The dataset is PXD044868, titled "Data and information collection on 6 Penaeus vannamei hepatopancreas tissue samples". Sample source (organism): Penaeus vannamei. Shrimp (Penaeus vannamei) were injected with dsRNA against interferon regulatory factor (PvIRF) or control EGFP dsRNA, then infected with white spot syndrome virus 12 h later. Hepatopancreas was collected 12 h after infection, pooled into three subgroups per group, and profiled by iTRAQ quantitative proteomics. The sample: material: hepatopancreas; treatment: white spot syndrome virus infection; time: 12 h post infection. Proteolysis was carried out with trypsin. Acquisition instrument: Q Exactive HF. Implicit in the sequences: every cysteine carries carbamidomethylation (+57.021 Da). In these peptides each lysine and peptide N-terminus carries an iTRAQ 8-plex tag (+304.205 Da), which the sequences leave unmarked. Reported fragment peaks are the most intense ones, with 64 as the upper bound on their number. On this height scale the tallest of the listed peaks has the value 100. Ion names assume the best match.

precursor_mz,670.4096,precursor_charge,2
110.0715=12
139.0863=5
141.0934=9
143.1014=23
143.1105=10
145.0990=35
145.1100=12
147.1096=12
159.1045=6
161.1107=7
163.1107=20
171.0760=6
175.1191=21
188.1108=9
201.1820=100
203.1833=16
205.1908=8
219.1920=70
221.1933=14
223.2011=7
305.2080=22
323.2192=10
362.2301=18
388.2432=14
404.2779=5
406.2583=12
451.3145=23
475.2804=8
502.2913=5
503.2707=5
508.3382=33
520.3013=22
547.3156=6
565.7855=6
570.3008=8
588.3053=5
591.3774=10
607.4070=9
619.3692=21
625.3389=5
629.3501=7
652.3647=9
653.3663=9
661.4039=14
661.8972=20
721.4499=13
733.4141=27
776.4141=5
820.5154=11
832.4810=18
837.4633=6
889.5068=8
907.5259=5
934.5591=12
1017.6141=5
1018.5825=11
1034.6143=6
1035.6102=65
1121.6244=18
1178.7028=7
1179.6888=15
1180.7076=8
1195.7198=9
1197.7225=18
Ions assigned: y1 451.3145, y2 508.3382, y3 607.4070, y4 721.4499, y5 820.5154, y6 934.5591, b1 406.2583, b2 520.3013, b3 619.3692, b4 733.4141, b5 832.4810, b6 889.5068, b2-H2O 502.2913, b2-NH3 503.2707, a3 591.3774, precursor-H2O++ 661.4039, precursor-NH3++ 661.8972
Rank 1: TNVNVGK (prob. 0.99)
Mods: only the fixed ones; Chemical formula: C44[13C]14H102N16[15N]2O17; Monoisotopic mass: 1338.8081 Da; Precursor mass error: -2.6 ppm; Matched intensity: 27%; Protein: glutamate synthase (NADH) (C7M84_023714, A0A423U330); Protein positions: 1610-1616; Observed mass: 1338.805 Da